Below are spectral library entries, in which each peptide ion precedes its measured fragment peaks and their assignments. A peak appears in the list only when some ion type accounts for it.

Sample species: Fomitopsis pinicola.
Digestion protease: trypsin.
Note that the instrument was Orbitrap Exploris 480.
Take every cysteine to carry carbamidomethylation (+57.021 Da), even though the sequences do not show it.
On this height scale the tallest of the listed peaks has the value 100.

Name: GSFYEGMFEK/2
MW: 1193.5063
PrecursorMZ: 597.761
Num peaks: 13
120.081 100 imm(F)
129.102 40 y1-H2O
130.087 15 y1-NH3
136.076 29 imm(Y)
145.061 9 b2
147.113 16 y1
274.120 12 b3-H2O
276.155 6 y2
318.111 4 int EGM
423.221 8 y3
611.288 16 y5
740.330 19 y6
903.387 25 y7
Reliability: very strong

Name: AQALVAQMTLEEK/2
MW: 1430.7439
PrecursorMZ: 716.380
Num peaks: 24
129.102 13 y1-H2O
130.086 8 y1-NH3
147.113 12 y1
171.113 7 int VA
183.077 27 b2-NH3
185.128 14 int AL
185.165 15 int LV-CO
200.103 100 b2
213.158 9 int LV
254.116 8 b3-NH3
271.140 72 b3
284.196 8 int ALV
299.171 11 int VAQ
356.229 8 a4
384.224 12 b4
405.198 9 y3
518.279 9 y4
619.333 15 y5
750.374 17 y6
878.427 18 y7
949.463 42 y8
1048.546 43 y9
1161.621 14 y10
1232.648 22 y11
Reliability: strong
Runners-up: AQALVAQMTIEEK (very weak)